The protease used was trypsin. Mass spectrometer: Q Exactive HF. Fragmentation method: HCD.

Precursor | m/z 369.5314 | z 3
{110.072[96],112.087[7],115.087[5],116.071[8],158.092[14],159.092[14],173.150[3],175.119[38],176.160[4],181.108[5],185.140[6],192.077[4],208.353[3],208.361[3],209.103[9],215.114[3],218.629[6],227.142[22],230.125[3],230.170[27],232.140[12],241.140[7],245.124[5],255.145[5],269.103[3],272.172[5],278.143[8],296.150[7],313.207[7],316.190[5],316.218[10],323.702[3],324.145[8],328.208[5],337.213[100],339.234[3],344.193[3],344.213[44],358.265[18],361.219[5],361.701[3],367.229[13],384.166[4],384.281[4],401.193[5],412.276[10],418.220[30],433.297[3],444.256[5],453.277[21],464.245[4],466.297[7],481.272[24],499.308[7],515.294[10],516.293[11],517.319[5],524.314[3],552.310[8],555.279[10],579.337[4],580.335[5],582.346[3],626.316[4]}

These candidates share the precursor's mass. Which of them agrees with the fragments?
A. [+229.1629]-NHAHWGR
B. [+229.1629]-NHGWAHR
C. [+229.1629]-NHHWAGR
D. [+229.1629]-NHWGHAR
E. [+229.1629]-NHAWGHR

Best fit: A
Matched b and y fragment ions: 10 for A, 5 for B, 6 for C, 5 for D and 8 for E.

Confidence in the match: 0.99
Peak identities:
- H immonium, 110.072
- R-NH3 immonium, 112.087
- y1-NH3, 158.092
- W immonium, 159.092
- y1, 175.119
- internal HA-CO, 181.108
- internal HA, 209.103
- y2-NH3, 215.114
- whole tag, 230.170
- y2, 232.140
- b2++, 241.140
- y4++, 278.143
- internal HW-CO, 296.150
- a1, 316.218
- internal HW, 324.145
- b1, 344.213
- y3-NH3, 401.193
- y3, 418.220
- a2, 453.277
- b2-NH3, 464.245
- b2, 481.272
- a3, 524.314
- b3, 552.310
- y4, 555.279
- y5, 626.316